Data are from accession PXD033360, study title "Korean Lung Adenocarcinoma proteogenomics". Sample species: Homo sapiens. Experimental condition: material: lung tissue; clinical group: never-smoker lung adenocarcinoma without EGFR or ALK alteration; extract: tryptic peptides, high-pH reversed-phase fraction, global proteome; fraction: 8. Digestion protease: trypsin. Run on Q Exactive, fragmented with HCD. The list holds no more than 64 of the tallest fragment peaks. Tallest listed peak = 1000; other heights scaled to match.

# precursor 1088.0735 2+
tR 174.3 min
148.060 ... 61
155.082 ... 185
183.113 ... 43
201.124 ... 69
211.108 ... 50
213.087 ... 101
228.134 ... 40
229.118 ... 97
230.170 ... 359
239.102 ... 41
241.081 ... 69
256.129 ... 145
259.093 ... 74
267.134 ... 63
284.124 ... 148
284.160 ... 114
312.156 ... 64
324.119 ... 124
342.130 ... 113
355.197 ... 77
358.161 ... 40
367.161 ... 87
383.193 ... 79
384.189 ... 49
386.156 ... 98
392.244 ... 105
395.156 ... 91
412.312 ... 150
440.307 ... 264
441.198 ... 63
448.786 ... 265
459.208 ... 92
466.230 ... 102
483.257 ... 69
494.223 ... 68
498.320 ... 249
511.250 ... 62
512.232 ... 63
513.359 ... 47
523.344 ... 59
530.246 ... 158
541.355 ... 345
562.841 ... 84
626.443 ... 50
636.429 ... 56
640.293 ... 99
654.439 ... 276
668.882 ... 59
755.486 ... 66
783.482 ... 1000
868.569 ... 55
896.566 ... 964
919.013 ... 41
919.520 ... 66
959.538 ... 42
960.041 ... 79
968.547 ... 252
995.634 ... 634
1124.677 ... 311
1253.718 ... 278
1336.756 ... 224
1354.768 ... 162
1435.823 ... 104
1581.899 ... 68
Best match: (tmt)-PLTLELVEETVQAM(ox)EVE, very strong
Modifications: a TMT 6/10/11-plex tag on the N-terminus and oxidation on M14
Molecular formula: C92[13C]4H160N19[15N]O34S
Precursor error: +4.3 ppm
Matched intensity: 65%
Bond coverage: 11 of 16
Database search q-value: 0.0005
Residues whose order the peaks leave open: P1-L2, V11-Q12, A13-V16
Peak annotations: y1 = 148.060, internal TV-H2O = 183.113, internal TV = 201.124, internal VQ = 228.134, y2-H2O = 229.118, cleaved tag = 230.170, internal EE-H2O = 241.081, internal EE = 259.093, y3-H2O = 358.161, a2 = 412.312, b2 = 440.307, y4-CH4SO = 459.208, a3 = 513.359, b3-H2O = 523.344, y5-CH4SO = 530.246, b3 = 541.355, a4 = 626.443, b4-H2O = 636.429, b4 = 654.439, a5 = 755.486, b5 = 783.482, a6 = 868.569, b6 = 896.566, b7 = 995.634, b8 = 1124.677, b9 = 1253.718, b10-H2O = 1336.756, b10 = 1354.768, b11-H2O = 1435.823, b12 = 1581.899